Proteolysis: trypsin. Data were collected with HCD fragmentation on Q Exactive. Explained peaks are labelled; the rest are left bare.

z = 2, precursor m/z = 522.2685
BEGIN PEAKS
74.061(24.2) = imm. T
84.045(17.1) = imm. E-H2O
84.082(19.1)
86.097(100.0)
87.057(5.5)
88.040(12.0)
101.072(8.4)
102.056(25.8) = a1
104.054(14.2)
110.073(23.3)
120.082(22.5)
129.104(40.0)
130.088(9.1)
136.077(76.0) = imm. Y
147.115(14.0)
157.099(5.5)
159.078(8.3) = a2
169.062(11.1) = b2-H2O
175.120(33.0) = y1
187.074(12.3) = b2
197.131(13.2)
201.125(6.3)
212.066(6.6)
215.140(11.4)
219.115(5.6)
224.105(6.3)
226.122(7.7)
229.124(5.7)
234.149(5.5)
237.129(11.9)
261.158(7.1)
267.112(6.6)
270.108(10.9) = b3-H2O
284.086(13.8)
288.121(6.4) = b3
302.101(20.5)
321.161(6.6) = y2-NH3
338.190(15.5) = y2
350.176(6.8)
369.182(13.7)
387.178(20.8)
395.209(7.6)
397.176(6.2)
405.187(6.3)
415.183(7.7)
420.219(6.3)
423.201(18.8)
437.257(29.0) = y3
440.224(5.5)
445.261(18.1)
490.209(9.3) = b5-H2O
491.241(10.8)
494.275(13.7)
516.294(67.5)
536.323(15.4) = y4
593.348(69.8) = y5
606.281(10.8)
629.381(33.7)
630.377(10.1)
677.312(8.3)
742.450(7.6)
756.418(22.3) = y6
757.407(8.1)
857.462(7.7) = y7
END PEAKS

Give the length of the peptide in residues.
The peptide is 9 residues long.

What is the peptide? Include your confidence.
EGTYGVVYR
Probability: 99%

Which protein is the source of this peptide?
Cyclin-dependent kinase 11A (CDK11A, Q9UQ88), residues 434 to 442 (not unique: other genes encoding it, 1).

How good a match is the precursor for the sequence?
Expected m/z 522.2615; deviation +13.5 ppm.

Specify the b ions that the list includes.
b2 and b3.